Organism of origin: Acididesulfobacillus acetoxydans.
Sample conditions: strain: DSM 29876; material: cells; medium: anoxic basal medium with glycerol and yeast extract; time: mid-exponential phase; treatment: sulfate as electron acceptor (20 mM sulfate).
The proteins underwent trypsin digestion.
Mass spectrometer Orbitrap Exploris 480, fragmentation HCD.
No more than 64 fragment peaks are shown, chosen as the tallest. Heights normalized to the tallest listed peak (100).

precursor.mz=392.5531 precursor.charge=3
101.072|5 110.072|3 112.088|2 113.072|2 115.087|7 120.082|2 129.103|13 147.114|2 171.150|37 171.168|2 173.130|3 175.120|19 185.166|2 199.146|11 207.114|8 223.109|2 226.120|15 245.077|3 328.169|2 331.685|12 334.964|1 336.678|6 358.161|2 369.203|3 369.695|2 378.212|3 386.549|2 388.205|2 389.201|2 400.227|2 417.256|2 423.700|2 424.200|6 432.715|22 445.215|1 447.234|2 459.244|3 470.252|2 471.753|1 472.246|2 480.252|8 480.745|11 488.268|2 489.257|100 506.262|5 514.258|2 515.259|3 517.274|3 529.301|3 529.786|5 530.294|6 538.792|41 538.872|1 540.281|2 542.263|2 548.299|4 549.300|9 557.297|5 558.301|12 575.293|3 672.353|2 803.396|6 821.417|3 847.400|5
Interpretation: VVISDRHGHR (99%)
Mods: none; Mass error: +4.7 ppm; Share of listed intensity explained: 64%; Protein match: Trimethylamine methyltransferase MttB (DEACI_1266, A0A8S0VWA2); Organism: Acididesulfobacillus acetoxydans; Neutral mass: 1174.637 Da
Fragment annotation:
101.072|5[none] 110.072|3[imm(H)] 112.088|2[imm(R-NH3)] 113.072|2[none] 115.087|7[none] 120.082|2[none] 129.103|13[none] 147.114|2[none] 171.150|37[a2] 171.168|2[none] 173.130|3[none] 175.120|19[y1] 185.166|2[none] 199.146|11[b2] 207.114|8[none] 223.109|2[none] 226.120|15[none] 245.077|3[none] 328.169|2[none] 331.685|12[y5++] 334.964|1[none] 336.678|6[none] 358.161|2[none] 369.203|3[y3] 369.695|2[none] 378.212|3[none] 386.549|2[parent-H2O+++] 388.205|2[none] 389.201|2[y6++] 400.227|2[none] 417.256|2[none] 423.700|2[none] 424.200|6[y7-NH3++] 432.715|22[y7++] 445.215|1[none] 447.234|2[none] 459.244|3[none] 470.252|2[none] 471.753|1[none] 472.246|2[none] 480.252|8[y8-H2O++] 480.745|11[y8-NH3++] 488.268|2[none] 489.257|100[y8++] 506.262|5[y4] 514.258|2[none] 515.259|3[none] 517.274|3[none] 529.301|3[none] 529.786|5[y9-H2O++] 530.294|6[none] 538.792|41[y9++] 538.872|1[none] 540.281|2[none] 542.263|2[none] 548.299|4[none] 549.300|9[none] 557.297|5[none] 558.301|12[none] 575.293|3[none] 672.353|2[none] 803.396|6[none] 821.417|3[none] 847.400|5[y7-NH3]